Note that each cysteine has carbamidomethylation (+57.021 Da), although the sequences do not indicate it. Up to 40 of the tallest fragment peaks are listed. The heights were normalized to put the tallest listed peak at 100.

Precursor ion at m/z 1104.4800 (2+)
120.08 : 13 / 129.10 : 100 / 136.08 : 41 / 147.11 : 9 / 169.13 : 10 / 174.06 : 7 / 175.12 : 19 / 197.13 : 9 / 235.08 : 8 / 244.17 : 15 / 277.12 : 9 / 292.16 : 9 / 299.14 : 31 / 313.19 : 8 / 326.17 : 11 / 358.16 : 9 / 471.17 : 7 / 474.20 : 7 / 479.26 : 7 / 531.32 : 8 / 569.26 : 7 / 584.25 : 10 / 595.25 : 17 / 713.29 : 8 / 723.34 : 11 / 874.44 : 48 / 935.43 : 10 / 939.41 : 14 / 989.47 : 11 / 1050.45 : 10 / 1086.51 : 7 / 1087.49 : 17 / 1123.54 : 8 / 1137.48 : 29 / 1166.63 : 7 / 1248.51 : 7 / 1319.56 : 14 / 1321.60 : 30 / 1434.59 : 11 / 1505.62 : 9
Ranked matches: {"M[Oxidation]SSFGDFVAISDECDAITAR": 0.90}
Mods: oxidation on M1
Calculated mass: 2206.9511 Da
Mass error: -2.6 ppm
Share of listed intensity explained: 21%
Backbone bonds with an ion: 7 of 19
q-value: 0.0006
Neutral mass: 2206.945 Da
Fragment ions: y1 = 175.12 | y5 = 531.32 | y8 = 935.43 | y9 = 1050.45 | y10 = 1137.48 | y12 = 1321.60 | b2 = 235.08 | imm F = 120.08

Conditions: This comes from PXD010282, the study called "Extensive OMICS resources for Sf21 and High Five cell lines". Species listed for the study: Spodoptera frugiperda and Trichoplusia ni. Experimental condition: strain: Sf21; material: cells; extract: tryptic peptides, high pH reversed-phase prefractionated; method: MaxQuant Andromeda peak list, HCD FTMS. The proteins had been digested by trypsin. Peaks come from MaxQuant's processed lists, in which most multiply charged fragments are given as 1+.